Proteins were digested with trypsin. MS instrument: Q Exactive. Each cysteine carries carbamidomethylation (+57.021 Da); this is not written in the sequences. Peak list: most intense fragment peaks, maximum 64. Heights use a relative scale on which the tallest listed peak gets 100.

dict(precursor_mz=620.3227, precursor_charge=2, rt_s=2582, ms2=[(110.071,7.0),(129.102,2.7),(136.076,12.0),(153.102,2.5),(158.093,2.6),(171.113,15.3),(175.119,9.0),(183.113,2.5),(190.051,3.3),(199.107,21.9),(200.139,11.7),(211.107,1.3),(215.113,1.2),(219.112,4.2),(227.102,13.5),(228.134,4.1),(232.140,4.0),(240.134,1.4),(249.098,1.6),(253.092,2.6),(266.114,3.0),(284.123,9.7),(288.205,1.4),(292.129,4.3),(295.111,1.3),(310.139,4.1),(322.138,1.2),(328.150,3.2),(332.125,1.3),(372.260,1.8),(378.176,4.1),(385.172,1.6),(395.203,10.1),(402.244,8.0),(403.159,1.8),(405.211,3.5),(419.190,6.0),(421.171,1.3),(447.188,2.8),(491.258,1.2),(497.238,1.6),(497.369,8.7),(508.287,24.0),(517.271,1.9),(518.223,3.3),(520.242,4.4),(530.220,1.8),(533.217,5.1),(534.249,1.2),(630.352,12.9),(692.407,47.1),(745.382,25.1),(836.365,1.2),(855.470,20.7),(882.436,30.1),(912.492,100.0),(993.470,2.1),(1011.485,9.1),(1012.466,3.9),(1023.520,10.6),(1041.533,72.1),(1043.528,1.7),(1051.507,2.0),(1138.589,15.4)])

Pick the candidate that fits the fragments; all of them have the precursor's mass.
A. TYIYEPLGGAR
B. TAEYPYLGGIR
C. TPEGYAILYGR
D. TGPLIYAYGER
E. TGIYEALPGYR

C, that is, TPEGYAILYGR.

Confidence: 99%
Marked peaks: {"immonium Y": 136.08, "y(1)-NH3": 158.09, "a(2)": 171.11, "y(1)": 175.12, "b(2)": 199.11, "y(2)-NH3": 215.11, "internal PE": 227.10, "y(2)": 232.14, "internal PEG-H2O": 266.11, "internal PEG": 284.12, "internal GYA": 292.13, "b(3)-H2O": 310.14, "b(3)": 328.15, "y(3)-NH3": 378.18, "b(4)": 385.17, "y(3)": 395.20, "internal GYAI": 405.21, "internal EGYA": 421.17, "internal PEGY": 447.19, "y(4)-NH3": 491.26, "y(4)": 508.29, "internal PEGYA": 518.22, "b(5)-H2O": 530.22, "y(6)": 692.41, "y(7)": 855.47, "y(8)": 912.49, "y(9)-H2O": 1023.52, "y(9)": 1041.53, "y(10)": 1138.59}